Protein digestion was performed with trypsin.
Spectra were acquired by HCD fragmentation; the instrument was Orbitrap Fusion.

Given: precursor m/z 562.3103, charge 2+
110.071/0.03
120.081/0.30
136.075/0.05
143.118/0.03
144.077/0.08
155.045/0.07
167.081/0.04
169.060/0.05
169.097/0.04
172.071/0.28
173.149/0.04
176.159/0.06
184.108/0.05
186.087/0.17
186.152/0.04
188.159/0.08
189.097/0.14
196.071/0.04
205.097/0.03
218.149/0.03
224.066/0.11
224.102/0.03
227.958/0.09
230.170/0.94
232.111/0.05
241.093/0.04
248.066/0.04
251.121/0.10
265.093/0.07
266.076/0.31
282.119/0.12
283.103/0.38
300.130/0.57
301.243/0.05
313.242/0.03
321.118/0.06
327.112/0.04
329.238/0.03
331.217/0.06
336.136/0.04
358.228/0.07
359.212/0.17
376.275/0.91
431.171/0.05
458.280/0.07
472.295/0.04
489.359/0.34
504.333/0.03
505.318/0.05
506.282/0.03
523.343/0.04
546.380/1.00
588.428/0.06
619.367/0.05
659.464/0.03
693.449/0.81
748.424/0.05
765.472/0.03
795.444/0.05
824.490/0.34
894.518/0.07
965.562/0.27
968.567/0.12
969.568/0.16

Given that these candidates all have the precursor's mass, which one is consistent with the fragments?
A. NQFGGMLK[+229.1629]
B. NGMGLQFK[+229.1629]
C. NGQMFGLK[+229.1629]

Selected: C, NGQMFGLK[+229.1629]. Tally of matched b and y ions: 2 for A, 3 for B and 8 for C.

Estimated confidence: confident, 99%
Peak annotations: 120.081 -> imm. F | 144.077 -> a2 | 155.045 -> b2-NH3 | 172.071 -> b2 | 186.087 -> internal GQ | 205.097 -> internal FG | 230.170 -> cleaved tag | 282.119 -> b3-H2O | 283.103 -> b3-NH3 | 300.130 -> b3 | 336.136 -> internal MFG | 376.275 -> y1 | 431.171 -> b4 | 489.359 -> y2 | 546.380 -> y3 | 693.449 -> y4 | 824.490 -> y5